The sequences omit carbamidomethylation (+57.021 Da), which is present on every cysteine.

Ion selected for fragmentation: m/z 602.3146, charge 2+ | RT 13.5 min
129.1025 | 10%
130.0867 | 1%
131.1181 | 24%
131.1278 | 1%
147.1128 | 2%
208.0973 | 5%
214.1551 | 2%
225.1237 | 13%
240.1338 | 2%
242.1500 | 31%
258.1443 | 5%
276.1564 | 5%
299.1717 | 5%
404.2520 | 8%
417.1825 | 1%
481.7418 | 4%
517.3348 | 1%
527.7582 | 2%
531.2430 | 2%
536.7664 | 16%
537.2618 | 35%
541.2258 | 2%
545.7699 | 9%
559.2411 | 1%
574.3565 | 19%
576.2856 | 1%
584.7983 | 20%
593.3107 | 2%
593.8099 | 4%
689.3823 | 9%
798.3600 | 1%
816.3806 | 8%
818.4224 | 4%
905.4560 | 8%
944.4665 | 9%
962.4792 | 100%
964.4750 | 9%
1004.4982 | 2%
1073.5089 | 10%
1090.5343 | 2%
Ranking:
  LQGSEDGLKEK, probability 99%
Modifications: none
Theoretical neutral mass: 1202.6143 Da
Precursor mass error: +0.3 ppm
Taxon: Homo sapiens
Residues the ladder does not order: none
Identified fragments:
m/z 129.1025: y1-H2O+
m/z 130.0867: y1-NH3+
m/z 147.1128: y1+
m/z 214.1551: a2+
m/z 225.1237: b2-NH3+
m/z 242.1500: b2+
m/z 258.1443: y2-H2O+
m/z 276.1564: y2+
m/z 299.1717: b3+
m/z 404.2520: y3+
m/z 481.7418: y9++
m/z 517.3348: y4+
m/z 536.7664: y10-H2O++
m/z 537.2618: y10-NH3++
m/z 545.7699: y10++
m/z 574.3565: y5+
m/z 593.3107: prec-H2O++
m/z 689.3823: y6+
m/z 818.4224: y7+
m/z 905.4560: y8+
m/z 944.4665: y9-H2O+
m/z 962.4792: y9+
m/z 1073.5089: y10-NH3+
m/z 1090.5343: y10+

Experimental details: This one is from Homo sapiens. Protein cleavage by trypsin. Fragmentation was carried out by HCD.